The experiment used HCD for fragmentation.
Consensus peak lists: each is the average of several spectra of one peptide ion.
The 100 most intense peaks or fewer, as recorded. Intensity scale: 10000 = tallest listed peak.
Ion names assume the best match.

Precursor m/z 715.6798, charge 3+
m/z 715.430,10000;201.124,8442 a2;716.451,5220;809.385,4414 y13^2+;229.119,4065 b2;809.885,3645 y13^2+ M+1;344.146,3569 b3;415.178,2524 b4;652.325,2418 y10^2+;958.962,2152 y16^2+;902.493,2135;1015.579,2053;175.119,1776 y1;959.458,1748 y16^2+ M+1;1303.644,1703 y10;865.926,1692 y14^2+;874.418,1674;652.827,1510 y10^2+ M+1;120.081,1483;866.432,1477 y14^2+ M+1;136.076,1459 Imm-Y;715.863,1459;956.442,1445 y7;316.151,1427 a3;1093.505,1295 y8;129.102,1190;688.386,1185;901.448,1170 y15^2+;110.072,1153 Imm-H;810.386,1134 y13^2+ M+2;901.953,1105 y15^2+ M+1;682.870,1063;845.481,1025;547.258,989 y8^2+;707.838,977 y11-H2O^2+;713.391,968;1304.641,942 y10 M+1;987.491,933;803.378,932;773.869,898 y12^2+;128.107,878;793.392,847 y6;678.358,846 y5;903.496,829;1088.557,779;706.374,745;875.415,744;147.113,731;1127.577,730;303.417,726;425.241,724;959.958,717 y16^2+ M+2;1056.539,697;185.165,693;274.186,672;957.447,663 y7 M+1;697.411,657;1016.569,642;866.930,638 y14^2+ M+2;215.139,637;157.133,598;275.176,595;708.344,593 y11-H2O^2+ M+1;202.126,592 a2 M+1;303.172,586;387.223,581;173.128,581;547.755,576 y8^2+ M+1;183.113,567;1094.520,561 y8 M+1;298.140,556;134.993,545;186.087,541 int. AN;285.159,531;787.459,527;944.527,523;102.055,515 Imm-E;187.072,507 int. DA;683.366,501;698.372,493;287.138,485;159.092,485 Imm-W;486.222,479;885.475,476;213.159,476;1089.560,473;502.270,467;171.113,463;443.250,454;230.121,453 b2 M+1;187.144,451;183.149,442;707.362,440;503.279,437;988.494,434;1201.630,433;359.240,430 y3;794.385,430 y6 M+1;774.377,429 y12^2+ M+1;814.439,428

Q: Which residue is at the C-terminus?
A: R (arginine).

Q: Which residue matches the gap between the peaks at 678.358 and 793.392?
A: The peaks are 115.034 apart, matching aspartate (D) with residue mass 115.027.

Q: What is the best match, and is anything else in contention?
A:
  DLDAIANEPLHYDW[+3.9949]EALR, 0.99

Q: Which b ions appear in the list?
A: b2, b3 and b4.